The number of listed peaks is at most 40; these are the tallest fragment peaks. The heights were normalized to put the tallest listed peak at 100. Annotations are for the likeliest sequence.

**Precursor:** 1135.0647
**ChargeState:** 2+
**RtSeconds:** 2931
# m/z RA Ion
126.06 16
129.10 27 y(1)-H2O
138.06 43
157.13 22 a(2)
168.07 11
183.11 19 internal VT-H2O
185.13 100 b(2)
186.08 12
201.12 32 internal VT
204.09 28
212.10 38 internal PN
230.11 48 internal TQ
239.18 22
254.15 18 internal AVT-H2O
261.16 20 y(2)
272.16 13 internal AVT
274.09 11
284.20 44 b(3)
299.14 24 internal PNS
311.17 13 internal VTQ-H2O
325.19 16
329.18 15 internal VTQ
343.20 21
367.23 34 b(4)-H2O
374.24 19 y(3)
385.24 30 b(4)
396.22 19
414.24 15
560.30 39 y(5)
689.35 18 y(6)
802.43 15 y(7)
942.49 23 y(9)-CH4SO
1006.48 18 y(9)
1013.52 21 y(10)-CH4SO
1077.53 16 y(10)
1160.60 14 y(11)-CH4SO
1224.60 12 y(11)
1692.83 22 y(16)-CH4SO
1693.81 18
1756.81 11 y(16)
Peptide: LAVTQPNSSFFAGM[+15.9949]LEGELNK
Confidence: confident, 99%
Other contenders: none
Modified residues: oxidation on M14 | Chemical formula: C100H157N25O33S | Precursor mass error: +2.3 ppm | Cleavages seen: 12 of 20 | Protein match: Fibronectin type III domain-containing protein 8 (FNDC8, Q8TC99) | Precursor neutral mass: 2268.115 Da

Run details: The sample under study is from Homo sapiens. Enzymatic digestion was performed using trypsin. The method of fragmentation was HCD.